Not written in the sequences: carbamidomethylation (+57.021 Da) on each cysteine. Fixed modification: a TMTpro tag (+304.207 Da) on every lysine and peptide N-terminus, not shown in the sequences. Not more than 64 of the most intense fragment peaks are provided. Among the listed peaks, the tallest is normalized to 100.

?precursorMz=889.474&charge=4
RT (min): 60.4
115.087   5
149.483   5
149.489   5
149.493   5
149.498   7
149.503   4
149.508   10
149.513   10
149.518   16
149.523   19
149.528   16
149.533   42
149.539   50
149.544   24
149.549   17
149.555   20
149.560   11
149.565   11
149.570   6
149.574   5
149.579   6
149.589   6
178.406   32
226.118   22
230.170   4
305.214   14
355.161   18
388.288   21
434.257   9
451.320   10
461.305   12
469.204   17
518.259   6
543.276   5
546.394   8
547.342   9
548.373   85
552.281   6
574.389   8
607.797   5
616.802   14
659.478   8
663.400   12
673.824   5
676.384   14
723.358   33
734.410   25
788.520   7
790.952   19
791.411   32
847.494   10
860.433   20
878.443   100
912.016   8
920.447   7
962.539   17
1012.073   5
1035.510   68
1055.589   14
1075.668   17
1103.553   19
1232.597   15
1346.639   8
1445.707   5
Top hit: ELEDSPQENVSVTEIIKPCDDPK
Chance of being right: 99%
Chemical formula: C135[13C]21H255N31[15N]6O53S
Protein's organism: Homo sapiens
Assignments:
* 226.118 = int. PQ
* 305.214 = whole tag
* 355.161 = int. PQE
* 434.257 = b1
* 451.320 = y1
* 469.204 = int. PQEN
* 518.259 = y6^2
* 546.394 = int. IK
* 547.342 = b2
* 548.373 = y2
* 659.478 = int. IIK
* 663.400 = y3
* 676.384 = b3
* 734.410 = y7^2
* 788.520 = int. EIIK
* 790.952 = y8^2
* 791.411 = b4
* 847.494 = y9^2
* 860.433 = b5-H2O
* 878.443 = b5
* 912.016 = y10^2
* 920.447 = y5-H2O
* 962.539 = y11^2
* 1012.073 = y12^2
* 1035.510 = y6
* 1055.589 = y13^2
* 1103.553 = b7
* 1232.597 = b8
* 1346.639 = b9
* 1445.707 = b10

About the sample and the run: Origin (species): Homo sapiens. Digestion: trypsin. The spectra come from Orbitrap Fusion Lumos, and fragmentation was by HCD.